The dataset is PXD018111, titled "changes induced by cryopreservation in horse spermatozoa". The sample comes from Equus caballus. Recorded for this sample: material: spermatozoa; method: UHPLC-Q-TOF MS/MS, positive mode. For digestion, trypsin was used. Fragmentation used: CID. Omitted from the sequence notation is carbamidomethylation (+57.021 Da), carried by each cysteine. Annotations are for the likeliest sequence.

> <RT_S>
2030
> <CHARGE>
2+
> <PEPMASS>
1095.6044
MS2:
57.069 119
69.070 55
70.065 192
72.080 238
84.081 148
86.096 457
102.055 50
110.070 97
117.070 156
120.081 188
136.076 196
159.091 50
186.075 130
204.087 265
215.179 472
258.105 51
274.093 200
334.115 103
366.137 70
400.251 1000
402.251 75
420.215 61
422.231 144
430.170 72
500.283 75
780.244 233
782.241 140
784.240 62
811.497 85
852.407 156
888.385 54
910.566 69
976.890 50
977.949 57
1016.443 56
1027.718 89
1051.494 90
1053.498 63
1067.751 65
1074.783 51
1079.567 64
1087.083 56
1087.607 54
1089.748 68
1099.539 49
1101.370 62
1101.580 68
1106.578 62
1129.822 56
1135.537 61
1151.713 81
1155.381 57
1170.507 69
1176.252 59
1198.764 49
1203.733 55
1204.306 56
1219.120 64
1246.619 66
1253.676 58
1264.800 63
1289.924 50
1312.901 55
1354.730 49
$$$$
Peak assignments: 811.497 y7; 910.566 y8 +V; 1151.713 y10 +IQ; 1264.800 y11 +I; 430.170 b3 +WNE; 1135.537 b9-NH3; 1087.083 precursor-NH3²⁺; 70.065 immonium P; 72.080 immonium V; 86.096 immonium L/I; 102.055 immonium E; 120.081 immonium F; 159.091 immonium W
Peptide: WNETFTFIIQVPELALIR [fairly high]
Formula: C105H160N24O27
Intensity explained: 22%
Backbone bonds with an ion: 5 of 17